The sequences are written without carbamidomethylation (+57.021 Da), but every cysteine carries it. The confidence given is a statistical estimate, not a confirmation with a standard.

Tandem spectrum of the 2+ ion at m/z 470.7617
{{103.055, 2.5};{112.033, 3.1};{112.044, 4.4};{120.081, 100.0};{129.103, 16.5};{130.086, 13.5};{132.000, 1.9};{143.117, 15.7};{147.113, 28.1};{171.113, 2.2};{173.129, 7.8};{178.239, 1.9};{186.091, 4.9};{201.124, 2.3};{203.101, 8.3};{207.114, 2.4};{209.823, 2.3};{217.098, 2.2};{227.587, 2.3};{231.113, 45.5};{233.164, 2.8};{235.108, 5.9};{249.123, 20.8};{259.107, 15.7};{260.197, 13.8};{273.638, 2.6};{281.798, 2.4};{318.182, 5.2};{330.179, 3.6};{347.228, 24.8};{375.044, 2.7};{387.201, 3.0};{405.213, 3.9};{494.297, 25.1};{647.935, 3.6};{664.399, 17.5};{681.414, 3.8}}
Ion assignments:
147.11  y1
260.20  y2
347.23  y3
494.30  y4
664.40  y6
129.10  y1-H2O
130.09  y1-NH3
259.11  b2-H2O
249.12  a2
143.12  internal GL-CO
171.11  internal GL
173.13  internal SL-CO
201.12  internal SL
207.11  internal FS-CO
217.10  internal FS-H2O
235.11  internal FS
318.18  internal FGL
405.21  internal GLFS
120.08  immonium F
Likeliest peptide: EFGLFSLK, near certain
Chemical formula: C46H69N9O12; Precursor error: +2.4 ppm; Bond coverage: 5 of 7; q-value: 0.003; From protein: Iron-sulfur cluster-binding protein (TPE_1115, S6A3J3); Stretches of unproven order: E1-F2, G3-L4

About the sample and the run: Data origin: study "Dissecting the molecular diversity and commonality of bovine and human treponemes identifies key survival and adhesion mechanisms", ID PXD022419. Recorded for this sample: organism: Treponema pedis; material: cell pellet. Digestion protease: trypsin. Data were collected on Q Exactive.